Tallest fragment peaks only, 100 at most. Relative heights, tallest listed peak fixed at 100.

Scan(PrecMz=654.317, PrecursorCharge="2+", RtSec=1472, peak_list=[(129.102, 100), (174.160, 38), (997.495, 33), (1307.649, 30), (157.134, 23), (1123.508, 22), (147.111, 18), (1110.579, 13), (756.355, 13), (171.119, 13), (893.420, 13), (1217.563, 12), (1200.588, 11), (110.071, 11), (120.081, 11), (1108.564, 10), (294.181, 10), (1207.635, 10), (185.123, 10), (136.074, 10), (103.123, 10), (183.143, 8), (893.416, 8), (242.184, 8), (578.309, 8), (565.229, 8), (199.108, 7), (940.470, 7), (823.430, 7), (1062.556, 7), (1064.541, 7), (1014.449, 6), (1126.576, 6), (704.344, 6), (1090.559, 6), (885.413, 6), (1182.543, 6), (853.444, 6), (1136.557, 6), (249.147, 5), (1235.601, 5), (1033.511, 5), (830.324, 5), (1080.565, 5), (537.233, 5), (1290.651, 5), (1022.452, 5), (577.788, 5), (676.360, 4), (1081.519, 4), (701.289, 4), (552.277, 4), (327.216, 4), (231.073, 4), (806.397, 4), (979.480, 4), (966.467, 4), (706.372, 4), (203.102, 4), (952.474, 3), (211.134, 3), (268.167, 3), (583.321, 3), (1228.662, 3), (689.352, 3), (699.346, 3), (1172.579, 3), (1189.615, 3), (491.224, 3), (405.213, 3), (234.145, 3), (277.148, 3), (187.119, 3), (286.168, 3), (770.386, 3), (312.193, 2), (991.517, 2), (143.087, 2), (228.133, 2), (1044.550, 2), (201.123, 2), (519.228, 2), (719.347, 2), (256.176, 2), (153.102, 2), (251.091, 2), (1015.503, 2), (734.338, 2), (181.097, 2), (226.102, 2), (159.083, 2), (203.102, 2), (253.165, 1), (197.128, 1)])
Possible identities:
  AITEHFADEFK	high
Mods: none
Molecular formula: C60H86N14O19
Calculated mass: 1306.6194 Da
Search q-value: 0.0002
Precursor neutral mass: 1306.619 Da
Labelled peaks:
129.102 → y1-18
157.134 → a2
1123.508 → y9
147.111 → y1
756.355 → y6
110.071 → Imm-H
120.081 → Imm-F
294.181 → y2
893.416 → y7
1014.449 → b9
885.413 → b8
1022.452 → y8
552.277 → b5
268.167 → b3-18
699.346 → b6
405.213 → y3-18
770.386 → b7

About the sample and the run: Digestion enzyme: trypsin.